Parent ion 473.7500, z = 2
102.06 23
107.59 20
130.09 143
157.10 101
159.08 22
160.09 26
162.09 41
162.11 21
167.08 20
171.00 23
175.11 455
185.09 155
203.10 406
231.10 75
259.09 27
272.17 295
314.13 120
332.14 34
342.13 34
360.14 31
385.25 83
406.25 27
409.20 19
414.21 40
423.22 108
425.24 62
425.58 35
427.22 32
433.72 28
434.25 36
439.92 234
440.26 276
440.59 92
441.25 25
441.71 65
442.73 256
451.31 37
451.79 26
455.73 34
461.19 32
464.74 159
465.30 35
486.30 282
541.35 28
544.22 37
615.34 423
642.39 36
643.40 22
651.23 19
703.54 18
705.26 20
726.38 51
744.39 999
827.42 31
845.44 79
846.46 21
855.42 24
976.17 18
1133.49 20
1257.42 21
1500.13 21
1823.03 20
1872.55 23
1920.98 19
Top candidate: TTEETIPR (high)
Modified residues: none | Calculated mass: 945.4767 Da | Mass error: +9.2 ppm | Intensity explained: 65% | Bond coverage: 6 of 7 | Taxon: Phaeodactylum tricornutum | Stretches of unproven order: P7-R8
Fragment matches:
mz,ion
102.06,Imm-E
175.11,a2
185.09,b2-H2O
203.10,b2
231.10,int TE
259.09,int EE
272.17,y2
314.13,b3-H2O
332.14,b3
342.13,int TEE-H2O
360.14,int TEE
385.25,y3
414.21,y7-H2O++
423.22,y7++
461.19,b4
464.74,precursor-H2O++
486.30,y4
615.34,y5
726.38,y6-H2O
744.39,y6
827.42,y7-H2O
845.44,y7

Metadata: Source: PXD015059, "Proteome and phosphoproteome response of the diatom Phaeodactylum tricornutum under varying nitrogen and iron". In terms of species, the sample is from Phaeodactylum tricornutum. Experimental condition: material: cells. Proteins were digested with trypsin. Acquisition was done on LTQ Orbitrap Velos.